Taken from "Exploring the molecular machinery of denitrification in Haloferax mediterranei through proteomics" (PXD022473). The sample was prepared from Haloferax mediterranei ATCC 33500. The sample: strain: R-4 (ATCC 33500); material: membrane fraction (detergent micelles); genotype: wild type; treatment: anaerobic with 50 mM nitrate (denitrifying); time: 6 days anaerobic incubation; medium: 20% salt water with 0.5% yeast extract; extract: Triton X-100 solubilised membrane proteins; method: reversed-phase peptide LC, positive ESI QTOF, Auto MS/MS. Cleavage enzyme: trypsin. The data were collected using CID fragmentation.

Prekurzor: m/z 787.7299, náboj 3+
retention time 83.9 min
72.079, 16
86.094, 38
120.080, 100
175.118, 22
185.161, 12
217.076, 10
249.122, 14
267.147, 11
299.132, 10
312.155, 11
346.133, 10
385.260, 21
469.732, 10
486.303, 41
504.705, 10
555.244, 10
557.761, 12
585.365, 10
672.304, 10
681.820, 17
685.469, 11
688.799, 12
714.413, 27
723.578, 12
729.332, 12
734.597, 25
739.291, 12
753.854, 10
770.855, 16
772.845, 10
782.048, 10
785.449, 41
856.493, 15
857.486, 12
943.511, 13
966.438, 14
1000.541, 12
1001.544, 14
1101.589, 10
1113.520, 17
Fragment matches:
  175.118 y1
  385.260 y3
  486.303 y4
  585.365 y5
  714.413 y6
  785.449 y7
  856.493 y8
  943.511 y9
  1000.541 y10
  1101.589 y11
  966.438 b9
  1113.520 b10
  782.048 precursor-NH3+++
  249.122 FT internal
  72.079 imm(V)
  86.094 imm(L/I)
  120.080 imm(F)
  1001.544 y10 iso1
Hits:
- GELHTADELFFTGSAAEVTPIR	firm, 99%
PTMs: none
Theoretical neutral mass: 2360.1648 Da
Error: +1.3 ppm
Source protein: Branched-chain-amino-acid aminotransferase (ilvE2, I3R1E3)
Protein positions: 247-268
Taxon: Haloferax mediterranei